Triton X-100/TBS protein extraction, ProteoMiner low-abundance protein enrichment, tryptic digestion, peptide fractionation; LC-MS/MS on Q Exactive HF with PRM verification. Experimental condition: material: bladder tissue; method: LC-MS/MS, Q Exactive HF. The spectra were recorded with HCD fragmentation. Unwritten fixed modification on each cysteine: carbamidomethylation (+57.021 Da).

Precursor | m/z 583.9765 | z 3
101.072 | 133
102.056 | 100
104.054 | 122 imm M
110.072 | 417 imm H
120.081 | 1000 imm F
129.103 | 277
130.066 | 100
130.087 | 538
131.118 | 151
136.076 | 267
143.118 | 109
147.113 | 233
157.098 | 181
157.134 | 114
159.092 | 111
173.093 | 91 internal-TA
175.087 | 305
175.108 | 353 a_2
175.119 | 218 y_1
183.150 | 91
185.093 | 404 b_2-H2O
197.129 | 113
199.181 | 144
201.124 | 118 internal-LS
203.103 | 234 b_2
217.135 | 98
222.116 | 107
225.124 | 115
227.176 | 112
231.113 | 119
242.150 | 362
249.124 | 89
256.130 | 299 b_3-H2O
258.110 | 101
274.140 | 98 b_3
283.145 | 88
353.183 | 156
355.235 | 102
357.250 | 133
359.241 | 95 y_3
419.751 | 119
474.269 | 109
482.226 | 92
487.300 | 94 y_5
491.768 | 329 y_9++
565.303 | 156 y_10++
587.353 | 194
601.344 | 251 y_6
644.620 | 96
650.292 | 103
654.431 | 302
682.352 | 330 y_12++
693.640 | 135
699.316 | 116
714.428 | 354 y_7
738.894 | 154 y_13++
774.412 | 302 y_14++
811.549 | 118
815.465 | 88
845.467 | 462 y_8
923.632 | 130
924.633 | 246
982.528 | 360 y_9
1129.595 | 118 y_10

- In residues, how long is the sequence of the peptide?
  Residues: 16.

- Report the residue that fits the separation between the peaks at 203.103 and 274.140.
  That is a gap of 71.037, so it matches alanine (A) (residue mass 71.037).

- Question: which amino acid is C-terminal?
  R (arginine).

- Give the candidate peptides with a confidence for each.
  {"TTALSFFHMLNGAALR": "near certain"}

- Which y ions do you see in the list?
  y1, y3, y5, y6, y7, y8, y9, y10, y12, y13 and y14.

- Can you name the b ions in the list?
  b2 and b3.